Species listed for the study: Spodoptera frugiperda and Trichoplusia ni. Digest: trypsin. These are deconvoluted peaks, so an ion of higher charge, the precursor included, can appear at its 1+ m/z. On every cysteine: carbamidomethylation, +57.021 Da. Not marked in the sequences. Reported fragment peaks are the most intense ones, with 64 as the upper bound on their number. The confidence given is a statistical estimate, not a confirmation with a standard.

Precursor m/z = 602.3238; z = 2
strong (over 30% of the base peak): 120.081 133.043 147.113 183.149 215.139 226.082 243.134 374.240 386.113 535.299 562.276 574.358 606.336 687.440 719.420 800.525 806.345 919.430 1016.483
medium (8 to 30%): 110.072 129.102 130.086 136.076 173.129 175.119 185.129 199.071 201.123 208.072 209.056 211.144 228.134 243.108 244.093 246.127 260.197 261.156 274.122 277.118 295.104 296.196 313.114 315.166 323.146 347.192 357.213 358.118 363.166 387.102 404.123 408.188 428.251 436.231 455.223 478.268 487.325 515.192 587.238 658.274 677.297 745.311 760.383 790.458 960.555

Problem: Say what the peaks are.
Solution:
ion	m/z
y(1)-H2O	129.102
y(1)-NH3	130.086
Imm-C(cam)	133.043
y(1)	147.113
b(2)-H2O	226.082
b(2)	244.093
y(2)	260.197
int SLN	315.166
y(3)-NH3	357.213
y(3)	374.240
b(3)-H2O	386.113
b(3)	404.123
int LSLN	428.251
y(4)	487.325
y(5)	574.358
y(6)	687.440
y(7)	800.525
y(8)	960.555

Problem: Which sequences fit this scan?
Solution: ENCLLSLNLK
Estimated probability: 99%
Not ruled out: none

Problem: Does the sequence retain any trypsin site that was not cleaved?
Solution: There are none.

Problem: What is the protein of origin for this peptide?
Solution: Nucleoporin 88 (LOC118275097, A0A9R0DT70, Spodoptera frugiperda), residues 49 to 58 (other genes whose proteins hold it: 1).

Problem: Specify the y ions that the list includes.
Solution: y1, y2, y3, y4, y5, y6, y7 and y8.

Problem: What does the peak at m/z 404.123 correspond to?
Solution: m/z 404.123, ion b(3), the first 3 residues (ENC), charge 1+.